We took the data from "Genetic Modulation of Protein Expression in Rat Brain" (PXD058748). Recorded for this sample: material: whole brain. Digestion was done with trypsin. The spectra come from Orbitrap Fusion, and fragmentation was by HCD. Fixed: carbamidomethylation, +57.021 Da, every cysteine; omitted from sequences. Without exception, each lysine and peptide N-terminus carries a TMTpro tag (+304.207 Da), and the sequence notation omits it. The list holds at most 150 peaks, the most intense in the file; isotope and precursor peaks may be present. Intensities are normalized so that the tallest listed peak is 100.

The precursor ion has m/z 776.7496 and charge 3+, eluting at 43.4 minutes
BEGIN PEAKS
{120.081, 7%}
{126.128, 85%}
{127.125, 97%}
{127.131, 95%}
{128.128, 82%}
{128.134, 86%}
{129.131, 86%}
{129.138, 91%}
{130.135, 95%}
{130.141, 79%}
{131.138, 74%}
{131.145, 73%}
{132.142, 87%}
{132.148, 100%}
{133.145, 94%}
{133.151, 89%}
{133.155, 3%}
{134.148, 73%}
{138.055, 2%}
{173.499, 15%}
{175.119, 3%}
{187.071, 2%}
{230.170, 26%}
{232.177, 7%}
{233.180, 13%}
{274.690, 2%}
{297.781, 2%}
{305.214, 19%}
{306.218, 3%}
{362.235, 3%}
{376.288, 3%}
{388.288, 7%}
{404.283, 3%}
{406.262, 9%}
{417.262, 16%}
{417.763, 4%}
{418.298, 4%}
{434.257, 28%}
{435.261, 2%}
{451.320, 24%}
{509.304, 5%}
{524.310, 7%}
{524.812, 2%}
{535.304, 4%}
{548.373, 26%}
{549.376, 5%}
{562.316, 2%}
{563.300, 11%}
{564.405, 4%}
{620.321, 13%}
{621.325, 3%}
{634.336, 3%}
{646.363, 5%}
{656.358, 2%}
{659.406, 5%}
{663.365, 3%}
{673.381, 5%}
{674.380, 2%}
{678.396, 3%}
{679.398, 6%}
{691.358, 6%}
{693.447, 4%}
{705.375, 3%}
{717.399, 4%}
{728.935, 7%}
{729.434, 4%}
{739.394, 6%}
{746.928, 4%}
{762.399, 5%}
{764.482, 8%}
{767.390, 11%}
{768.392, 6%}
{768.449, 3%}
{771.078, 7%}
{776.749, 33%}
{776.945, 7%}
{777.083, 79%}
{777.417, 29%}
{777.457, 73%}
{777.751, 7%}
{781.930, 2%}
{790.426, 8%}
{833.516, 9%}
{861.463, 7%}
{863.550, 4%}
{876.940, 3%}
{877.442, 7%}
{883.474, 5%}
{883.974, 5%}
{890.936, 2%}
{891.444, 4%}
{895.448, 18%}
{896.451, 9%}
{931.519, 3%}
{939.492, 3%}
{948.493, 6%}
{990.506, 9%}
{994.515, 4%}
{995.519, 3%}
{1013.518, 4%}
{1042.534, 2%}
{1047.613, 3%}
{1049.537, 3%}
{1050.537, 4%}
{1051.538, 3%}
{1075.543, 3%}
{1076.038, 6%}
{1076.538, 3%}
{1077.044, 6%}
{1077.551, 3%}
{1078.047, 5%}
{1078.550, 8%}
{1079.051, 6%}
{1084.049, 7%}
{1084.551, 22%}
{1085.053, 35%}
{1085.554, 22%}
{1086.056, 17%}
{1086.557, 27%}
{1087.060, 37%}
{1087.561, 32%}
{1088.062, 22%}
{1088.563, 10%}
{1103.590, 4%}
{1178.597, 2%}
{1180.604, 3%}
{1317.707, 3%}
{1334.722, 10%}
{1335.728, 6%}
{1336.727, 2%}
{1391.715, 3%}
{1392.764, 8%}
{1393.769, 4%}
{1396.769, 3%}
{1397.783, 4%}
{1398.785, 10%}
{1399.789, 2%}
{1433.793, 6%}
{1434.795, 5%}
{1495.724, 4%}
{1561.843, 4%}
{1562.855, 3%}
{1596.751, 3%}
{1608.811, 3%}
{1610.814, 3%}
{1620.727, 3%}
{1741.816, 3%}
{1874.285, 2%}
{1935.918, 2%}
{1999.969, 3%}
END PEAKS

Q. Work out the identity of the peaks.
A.
- 451.320: y1 +K
- 548.373: y2 +P
- 274.690: y2++
- 833.516: y4 +RE
- 417.262: y4++
- 1047.613: y6 +VD
- 524.310: y6++
- 1334.722: y9 +GTE
- 1433.793: y10 +V
- 717.399: y10++
- 1561.843: y11 +Q
- 883.474: y13++ +GF
- 434.257: b1 +E
- 563.300: b2 +E
- 620.321: b3 +G
- 767.390: b4 +F
- 895.448: b5 +Q
- 994.515: b6 +V
- 1495.724: b11
- 890.936: b13++ +RE
- 659.406: y3-H2O
- 931.519: y5-NH3
- 1317.707: y9-NH3
- 877.442: b5-H2O
- 406.262: a1
- 535.304: a2
- 739.394: a4
- 771.078: precursor-NH3+++
- 776.749: precursor+++
- 120.081: immonium F
- 305.214: cleaved tag
- 126.128: reporter ion
- 127.125: reporter ion
- 127.131: reporter ion
- 128.128: reporter ion
- 128.134: reporter ion
- 129.131: reporter ion
- 129.138: reporter ion
- 130.135: reporter ion
- 130.141: reporter ion
- 131.138: reporter ion
- 131.145: reporter ion
- 132.142: reporter ion
- 132.148: reporter ion
- 133.145: reporter ion
- 133.151: reporter ion
- 133.155: reporter ion
- 134.148: reporter ion
- 306.218: cleaved tag iso1
- 417.763: y4++ iso1
- 435.261: b1 iso1
- 524.812: y6++ iso1
- 549.376: y2 iso1
- 621.325: b3 iso1
- 768.392: b4 iso1
- 777.083: precursor+++ iso1
- 777.417: precursor+++ iso2
- 777.751: precursor+++ iso3
- 883.974: y13++ iso1
- 891.444: b13++ iso1
- 896.451: b5 iso1
- 995.519: b6 iso1
- 1335.728: y9 iso1
- 1336.727: y9 iso2
- 1434.795: y10 iso1
- 1562.855: y11 iso1

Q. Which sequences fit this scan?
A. EEGFQVGTEVDREPK - very strong, 99%

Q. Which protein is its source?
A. Oxidoreductase-like domain containing 1 (Oxld1, M0R3T0), residues 214 to 228.

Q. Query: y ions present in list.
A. y1, y2, y4, y6, y9, y10, y11 and y13.

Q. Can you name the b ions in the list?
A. b1, b2, b3, b4, b5, b6, b11 and b13.